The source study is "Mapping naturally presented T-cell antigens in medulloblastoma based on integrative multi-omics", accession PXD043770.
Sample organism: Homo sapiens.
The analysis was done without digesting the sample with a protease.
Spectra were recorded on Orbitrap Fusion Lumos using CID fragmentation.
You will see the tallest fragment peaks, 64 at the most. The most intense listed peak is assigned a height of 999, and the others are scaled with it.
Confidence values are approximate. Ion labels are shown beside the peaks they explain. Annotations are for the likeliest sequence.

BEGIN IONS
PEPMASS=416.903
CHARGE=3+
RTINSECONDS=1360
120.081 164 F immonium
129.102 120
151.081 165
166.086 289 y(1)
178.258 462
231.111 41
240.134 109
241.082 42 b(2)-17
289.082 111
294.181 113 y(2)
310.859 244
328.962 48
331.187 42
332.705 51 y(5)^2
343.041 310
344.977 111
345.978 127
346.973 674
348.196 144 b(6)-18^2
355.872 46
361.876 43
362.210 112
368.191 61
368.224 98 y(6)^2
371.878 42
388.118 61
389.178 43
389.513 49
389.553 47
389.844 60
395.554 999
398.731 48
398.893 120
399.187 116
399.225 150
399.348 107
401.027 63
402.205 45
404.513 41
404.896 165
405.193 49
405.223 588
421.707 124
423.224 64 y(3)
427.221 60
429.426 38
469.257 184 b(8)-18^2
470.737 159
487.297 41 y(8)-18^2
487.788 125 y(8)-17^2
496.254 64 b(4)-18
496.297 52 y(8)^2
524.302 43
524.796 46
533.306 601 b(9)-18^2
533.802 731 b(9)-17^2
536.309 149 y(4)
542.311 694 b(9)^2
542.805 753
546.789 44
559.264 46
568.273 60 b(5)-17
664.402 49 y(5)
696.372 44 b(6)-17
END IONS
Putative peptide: QEQKAKLEKF - 0.99
PTMs: none
Formula: C56H93N15O17
Calculated monoisotopic mass: 1247.6874 Da
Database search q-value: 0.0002
Protein match: Vacuolar protein sorting-associated protein 37C (VPS37C, A5D8V6)
Organism: Homo sapiens
Order not fixed by the main ion series: Q1-E2, Q3-K4